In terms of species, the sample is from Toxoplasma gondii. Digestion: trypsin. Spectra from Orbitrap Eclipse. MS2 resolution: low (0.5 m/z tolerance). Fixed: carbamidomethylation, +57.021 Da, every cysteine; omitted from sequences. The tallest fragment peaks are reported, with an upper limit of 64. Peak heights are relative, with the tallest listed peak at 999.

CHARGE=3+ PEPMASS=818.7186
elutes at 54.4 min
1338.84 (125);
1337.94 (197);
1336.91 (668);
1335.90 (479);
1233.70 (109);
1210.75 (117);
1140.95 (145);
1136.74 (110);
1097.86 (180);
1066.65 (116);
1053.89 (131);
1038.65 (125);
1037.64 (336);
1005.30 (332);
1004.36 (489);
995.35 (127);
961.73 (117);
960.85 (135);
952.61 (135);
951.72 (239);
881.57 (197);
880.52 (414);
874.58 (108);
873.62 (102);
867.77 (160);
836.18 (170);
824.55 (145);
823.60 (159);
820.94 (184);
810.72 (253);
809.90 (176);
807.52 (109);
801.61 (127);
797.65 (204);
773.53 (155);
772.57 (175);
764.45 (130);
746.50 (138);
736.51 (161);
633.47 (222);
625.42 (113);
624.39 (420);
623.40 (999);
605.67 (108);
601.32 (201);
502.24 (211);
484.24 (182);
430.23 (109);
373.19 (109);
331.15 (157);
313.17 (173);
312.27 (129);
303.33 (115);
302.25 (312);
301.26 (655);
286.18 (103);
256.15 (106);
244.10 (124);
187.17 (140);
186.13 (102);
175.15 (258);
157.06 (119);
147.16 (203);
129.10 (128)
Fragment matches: 623.40 (y5), 1004.36 (y20++), 624.39 (y5 isotope), 880.52 (y8), 175.15 (y1 or b2), 951.72 (y19-H2O++ or y9), 147.16 (a2), 881.57 (y8 isotope), 736.51 (y6), 867.77 (y17++), 823.60 (y7), 331.15 (b4-H2O), 1140.95 (y23++ or b24++), 960.85 (y19++), 1053.89 (y21++), 244.10 (b3-H2O), 1210.75 (y12), 1066.65 (y10), 430.23 (b5-H2O), 807.52 (b18-H2O++)
Assignment: SSSSVSSVTHGLDGSDAGSLPSTYR (0.99)
PTMs: none
Theoretical neutral mass: 2453.1306 Da
Precursor mass error: +1.4 ppm
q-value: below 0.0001
Taxon: Toxoplasma gondii
Measured neutral mass: 2453.134 Da